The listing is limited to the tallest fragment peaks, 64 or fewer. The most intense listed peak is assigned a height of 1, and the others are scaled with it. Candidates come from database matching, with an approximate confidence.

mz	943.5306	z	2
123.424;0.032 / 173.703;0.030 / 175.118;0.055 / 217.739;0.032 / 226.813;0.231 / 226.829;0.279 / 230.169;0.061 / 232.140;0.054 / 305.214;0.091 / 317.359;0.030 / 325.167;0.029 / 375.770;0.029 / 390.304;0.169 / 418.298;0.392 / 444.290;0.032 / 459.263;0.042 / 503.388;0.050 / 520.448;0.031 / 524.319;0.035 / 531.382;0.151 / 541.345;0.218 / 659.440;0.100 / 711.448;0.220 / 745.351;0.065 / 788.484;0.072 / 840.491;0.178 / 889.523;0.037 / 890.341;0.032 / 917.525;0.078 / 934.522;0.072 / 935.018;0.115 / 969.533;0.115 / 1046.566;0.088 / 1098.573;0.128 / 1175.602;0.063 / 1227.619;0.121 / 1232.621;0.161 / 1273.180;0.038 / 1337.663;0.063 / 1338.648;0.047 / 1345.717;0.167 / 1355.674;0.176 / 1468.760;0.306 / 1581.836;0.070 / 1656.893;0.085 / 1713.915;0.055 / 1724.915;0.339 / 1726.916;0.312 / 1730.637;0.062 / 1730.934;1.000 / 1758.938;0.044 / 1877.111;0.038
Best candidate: [TMTpro]-LLQEEEEGLPLVGR [99%]
PTMs: a TMTpro tag on the N-terminus
Bond coverage: 12 of 13
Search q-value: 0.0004
Marked peaks: 175.118: y1, 232.140: y2, 305.214: tag ion, 390.304: a1, 418.298: b1, 444.290: y4, 503.388: a2, 524.319: y5-NH3, 531.382: b2, 541.345: y5, 659.440: b3, 711.448: y7, 788.484: b4, 840.491: y8, 889.523: a5, 917.525: b5, 934.522: prec-H2O 2+, 935.018: prec-NH3 2+, 969.533: y9, 1046.566: b6, 1098.573: y10, 1175.602: b7, 1227.619: y11, 1232.621: b8, 1337.663: y12-H2O, 1338.648: y12-NH3, 1345.717: b9, 1355.674: y12, 1468.760: y13

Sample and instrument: The digestion used trypsin. Spectra were acquired on Orbitrap Fusion Lumos.